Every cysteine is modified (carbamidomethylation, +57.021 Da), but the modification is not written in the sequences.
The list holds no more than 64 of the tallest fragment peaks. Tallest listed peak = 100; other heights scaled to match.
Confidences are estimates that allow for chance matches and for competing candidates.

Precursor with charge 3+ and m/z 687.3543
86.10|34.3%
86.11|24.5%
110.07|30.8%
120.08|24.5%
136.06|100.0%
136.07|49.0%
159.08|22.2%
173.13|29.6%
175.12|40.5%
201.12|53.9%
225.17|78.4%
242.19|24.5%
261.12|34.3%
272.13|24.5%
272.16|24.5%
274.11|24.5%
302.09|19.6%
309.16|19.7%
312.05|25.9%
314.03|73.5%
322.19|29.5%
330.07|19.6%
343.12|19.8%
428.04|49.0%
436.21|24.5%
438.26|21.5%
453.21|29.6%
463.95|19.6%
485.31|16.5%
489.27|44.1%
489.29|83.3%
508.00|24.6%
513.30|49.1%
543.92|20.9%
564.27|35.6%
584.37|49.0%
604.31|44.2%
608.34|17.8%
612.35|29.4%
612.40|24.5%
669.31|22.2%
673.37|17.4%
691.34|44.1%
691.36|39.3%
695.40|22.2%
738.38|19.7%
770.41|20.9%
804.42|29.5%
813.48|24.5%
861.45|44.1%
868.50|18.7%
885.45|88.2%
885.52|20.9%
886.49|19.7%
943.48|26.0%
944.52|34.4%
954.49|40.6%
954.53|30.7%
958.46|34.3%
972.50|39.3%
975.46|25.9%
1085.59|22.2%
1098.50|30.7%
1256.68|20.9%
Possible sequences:
1. RIWGVTGDSLNGLSDSLNR [high]
Mods: none
Elemental formula: C87H142N28O30
Error: -1.7 ppm
Explained intensity: 35%
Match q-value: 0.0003
Measured neutral mass: 2059.041 Da
What each peak is: 86.10 [Imm-L/I]; 175.12 [y(1)]; 438.26 [b(3)-H2O]; 485.31 [a(4)]; 489.29 [y(4)]; 513.30 [b(4)]; 584.37 [a(5)]; 604.31 [y(5)]; 612.35 [b(5)]; 691.34 [y(6)]; 695.40 [b(6)-H2O]; 804.42 [y(7)]; 861.45 [y(8)]; 885.45 [b(8)]; 943.48 [b(18) 2+]; 954.49 [b(9)-H2O]; 958.46 [y(9)-NH3]; 972.50 [b(9)]; 1085.59 [b(10)]

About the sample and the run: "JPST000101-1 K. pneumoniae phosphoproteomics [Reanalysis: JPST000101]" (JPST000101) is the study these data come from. The biological source of the sample is Klebsiella pneumoniae. Proteins were proteolysed with trypsin. Which instrument? TripleTOF 5600.